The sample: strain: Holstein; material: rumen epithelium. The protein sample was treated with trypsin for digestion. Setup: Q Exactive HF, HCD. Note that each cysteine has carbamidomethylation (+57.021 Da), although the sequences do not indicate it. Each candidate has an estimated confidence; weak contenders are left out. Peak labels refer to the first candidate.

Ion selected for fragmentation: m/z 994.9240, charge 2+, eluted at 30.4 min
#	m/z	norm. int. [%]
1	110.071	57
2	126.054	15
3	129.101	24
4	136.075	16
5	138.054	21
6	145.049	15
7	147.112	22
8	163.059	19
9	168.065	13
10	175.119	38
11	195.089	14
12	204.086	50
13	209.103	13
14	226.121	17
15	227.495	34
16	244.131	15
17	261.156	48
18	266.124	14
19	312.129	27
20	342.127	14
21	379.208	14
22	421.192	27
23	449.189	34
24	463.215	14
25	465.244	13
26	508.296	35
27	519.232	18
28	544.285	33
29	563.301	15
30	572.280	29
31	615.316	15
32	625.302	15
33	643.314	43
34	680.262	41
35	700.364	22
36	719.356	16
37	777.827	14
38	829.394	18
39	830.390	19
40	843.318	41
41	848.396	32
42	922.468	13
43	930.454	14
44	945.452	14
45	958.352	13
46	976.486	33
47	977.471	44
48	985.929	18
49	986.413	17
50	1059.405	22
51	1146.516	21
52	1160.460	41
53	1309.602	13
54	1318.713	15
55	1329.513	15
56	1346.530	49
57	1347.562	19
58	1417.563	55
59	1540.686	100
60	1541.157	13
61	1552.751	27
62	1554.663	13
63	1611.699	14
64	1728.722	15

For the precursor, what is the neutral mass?
The neutral mass is 1987.833 Da, from (m/z − 1.00728) × 2.

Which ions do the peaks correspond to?
147.112 is y1+ +K | 261.156 is y2+ +N | 463.215 is y4+ +SD | 680.262 is y6+ +GC | 843.318 is y7+ +Y | 958.352 is y8+ +D | 1059.405 is y9+ +T | 1160.460 is y10+ +T | 1346.530 is y11+ +W | 1417.563 is y12+ +A | 777.827 is y13++ +H | 572.280 is b5+ | 643.314 is b6+ +A | 829.394 is b7+ +W | 930.454 is b8+ +T | 1146.516 is b10+ +TD | 1309.602 is b11+ +Y | 1728.722 is b15+ | 129.101 is y1-H2O+ | 244.131 is y2-NH3+ | 1329.513 is y11-NH3+ | 625.302 is b6-H2O+ | 544.285 is a5+ | 985.929 is precursor-H2O++ | 986.413 is precursor-NH3++ | 195.089 is int(GH) | 209.103 is int(HA) | 266.124 is int(GHA) | 379.208 is int(IGHA) | 110.071 is Imm-H | 136.075 is Imm-Y

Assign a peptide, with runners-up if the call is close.
YTIGHAWTTDYGCSDNK (99%)